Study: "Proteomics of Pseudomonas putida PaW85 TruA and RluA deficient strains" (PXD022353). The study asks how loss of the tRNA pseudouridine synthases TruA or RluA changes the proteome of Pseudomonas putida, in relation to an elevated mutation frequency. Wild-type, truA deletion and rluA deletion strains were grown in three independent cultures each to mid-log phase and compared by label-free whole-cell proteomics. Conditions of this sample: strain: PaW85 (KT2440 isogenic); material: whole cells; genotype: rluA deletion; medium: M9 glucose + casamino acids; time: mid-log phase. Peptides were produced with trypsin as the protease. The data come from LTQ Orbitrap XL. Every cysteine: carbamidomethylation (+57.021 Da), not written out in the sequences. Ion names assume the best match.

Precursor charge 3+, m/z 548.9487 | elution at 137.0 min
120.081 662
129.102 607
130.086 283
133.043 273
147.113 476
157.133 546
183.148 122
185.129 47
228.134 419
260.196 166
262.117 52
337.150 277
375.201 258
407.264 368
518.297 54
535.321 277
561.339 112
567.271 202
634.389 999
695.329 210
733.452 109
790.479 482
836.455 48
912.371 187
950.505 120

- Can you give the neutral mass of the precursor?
  1643.824 Da. Working: subtract the proton mass 1.00728 from the m/z, then multiply by 3.

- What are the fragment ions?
  147.113: y1 +K
260.196: y2 +I
407.264: y3 +F
535.321: y4 +Q
634.389: y5 +V
733.452: y6 +V
790.479: y7 +G
950.505: y8 +C
185.129: b2 +AL
567.271: b6
695.329: b7 +Q
912.371: b9 +CG
129.102: y1-H2O
130.086: y1-NH3
518.297: y4-NH3
157.133: a2
228.134: int(VQ)
375.201: int(VQF)
120.081: imm F
133.043: imm C(cam)

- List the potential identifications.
  ALGHGMQCGVVQFIK (0.99)

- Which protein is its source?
  Corrinoid adenosyltransferase (cobO, Q88MA2), residues 57 to 71.